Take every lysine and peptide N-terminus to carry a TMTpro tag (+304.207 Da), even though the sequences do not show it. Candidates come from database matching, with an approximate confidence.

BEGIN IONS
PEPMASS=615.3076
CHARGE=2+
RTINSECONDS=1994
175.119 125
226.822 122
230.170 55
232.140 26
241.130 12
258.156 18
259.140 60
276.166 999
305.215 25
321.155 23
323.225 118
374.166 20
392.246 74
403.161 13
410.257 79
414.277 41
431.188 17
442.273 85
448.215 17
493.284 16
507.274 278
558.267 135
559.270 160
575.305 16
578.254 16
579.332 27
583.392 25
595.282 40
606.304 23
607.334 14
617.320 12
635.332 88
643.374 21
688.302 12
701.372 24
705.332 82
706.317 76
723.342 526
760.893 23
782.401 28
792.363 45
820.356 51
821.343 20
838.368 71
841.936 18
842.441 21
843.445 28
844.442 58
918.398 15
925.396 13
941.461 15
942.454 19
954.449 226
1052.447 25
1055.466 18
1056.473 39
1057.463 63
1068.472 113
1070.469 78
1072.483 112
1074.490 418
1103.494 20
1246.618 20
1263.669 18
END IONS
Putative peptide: SN[+0.9840]QFGDTR
ID confidence: very high, 99%
Elemental formula: C45[13C]7H81N13[15N]2O19
Error: -0.2 ppm
Explained intensity: 57%
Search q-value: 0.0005
Observed mass: 1228.601 Da
Residues whose order the peaks leave open: G5-D6
Assignments: y(1) 175.119; y(2)-H2O 258.156; y(2)-NH3 259.140; y(2) 276.166; tag ion 305.215; y(3)-NH3 374.166; b(1) 392.246; y(4)-NH3 431.188; y(4) 448.215; b(2) 507.274; y(5)-NH3 578.254; y(5) 595.282; precursor-H2O^2+ 606.304; a(3) 607.334; b(3)-H2O 617.320; b(3) 635.332; y(6)-H2O 705.332; y(6)-NH3 706.317; y(6) 723.342; b(4) 782.401; y(7)-H2O 820.356; y(7)-NH3 821.343; y(7) 838.368; b(6) 954.449

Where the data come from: Peptides were generated by digestion with trypsin. Instrument for these spectra: Orbitrap Fusion Lumos.